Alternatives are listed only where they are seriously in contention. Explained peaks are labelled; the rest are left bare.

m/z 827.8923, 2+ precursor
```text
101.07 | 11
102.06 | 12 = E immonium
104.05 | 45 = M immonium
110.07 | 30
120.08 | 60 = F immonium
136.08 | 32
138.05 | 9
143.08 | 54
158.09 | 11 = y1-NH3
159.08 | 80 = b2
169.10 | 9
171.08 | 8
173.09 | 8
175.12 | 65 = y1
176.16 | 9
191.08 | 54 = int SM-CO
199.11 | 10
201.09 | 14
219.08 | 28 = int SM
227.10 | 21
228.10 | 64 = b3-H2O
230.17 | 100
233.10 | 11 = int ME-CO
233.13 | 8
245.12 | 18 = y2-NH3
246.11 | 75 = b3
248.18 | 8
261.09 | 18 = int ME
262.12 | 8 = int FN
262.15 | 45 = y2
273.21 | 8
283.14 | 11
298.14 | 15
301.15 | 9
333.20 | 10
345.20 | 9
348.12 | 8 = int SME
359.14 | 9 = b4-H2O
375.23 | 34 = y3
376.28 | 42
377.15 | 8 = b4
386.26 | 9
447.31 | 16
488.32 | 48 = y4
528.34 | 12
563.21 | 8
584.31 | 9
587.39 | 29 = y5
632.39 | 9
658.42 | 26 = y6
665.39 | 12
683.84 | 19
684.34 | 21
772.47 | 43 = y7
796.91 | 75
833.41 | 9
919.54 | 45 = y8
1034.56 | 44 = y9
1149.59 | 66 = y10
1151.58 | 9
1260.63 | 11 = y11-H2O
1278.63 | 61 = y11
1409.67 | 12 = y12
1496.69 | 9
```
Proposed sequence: SASMEDDFNAVLLSR
Estimated confidence: almost certain, 99%
Other contenders: nothing close
Formula: C69H111N19O26S; Theoretical neutral mass: 1653.7668 Da; Precursor error: +1.9 ppm; Intensity explained: 61%; Cleavages seen: 13 of 14; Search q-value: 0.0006; Residues whose order the peaks leave open: S1-A2

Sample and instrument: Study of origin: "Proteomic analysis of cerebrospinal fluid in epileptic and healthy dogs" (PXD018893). Derived from Canis lupus familiaris. The digest was prepared with trypsin. The instrument was Q Exactive Plus.